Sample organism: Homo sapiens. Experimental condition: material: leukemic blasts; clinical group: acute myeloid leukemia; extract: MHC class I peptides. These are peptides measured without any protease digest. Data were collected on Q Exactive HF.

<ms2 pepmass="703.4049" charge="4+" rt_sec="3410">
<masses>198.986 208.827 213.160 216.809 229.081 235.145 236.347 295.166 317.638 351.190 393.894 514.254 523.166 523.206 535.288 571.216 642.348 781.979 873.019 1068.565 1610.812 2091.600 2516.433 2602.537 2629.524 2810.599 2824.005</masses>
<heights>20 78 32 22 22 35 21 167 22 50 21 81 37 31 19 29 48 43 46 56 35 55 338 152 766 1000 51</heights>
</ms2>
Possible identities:
1. RGHYKGQQIGKVVQVYRKKYVIY, probability 90%
PTMs: none | Formula: C131H208N38O31 | Explained intensity: 77% | Bond coverage: 6 of 22 | Stretches of unproven order: R1-H3, G6-I9, G10-V21
Explained peaks:
mz,ion
213.160,int VI
295.166,y2
351.190,b3
514.254,b4
642.348,b5
1068.565,b9
2516.433,b21
2629.524,b22
2810.599,prec